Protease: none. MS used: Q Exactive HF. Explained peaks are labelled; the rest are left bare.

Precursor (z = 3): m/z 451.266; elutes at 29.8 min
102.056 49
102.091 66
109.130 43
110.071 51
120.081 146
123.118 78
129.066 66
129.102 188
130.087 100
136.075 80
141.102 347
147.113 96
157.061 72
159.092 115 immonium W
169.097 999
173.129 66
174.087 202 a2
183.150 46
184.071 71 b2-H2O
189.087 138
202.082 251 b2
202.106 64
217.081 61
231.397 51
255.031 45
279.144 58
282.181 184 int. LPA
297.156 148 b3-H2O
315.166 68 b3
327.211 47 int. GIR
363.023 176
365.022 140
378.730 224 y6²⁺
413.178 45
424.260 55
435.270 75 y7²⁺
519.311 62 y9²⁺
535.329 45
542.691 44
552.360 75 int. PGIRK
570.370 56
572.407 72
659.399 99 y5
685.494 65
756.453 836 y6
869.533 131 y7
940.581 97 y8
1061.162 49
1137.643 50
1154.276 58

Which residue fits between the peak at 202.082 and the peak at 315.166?
The peaks are 113.084 apart, matching leucine or isoleucine (L/I) with residue mass 113.084.

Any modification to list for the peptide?
Nope.

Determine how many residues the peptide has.
It has 12 residues.

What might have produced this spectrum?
{"NSLPALPGIRKW": "very high, 99%"}

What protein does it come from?
RANBP2-like and GRIP domain-containing protein 1 (RGPD1, P0DJD0), residues 437 to 448; it is shared, with other genes numbering 6.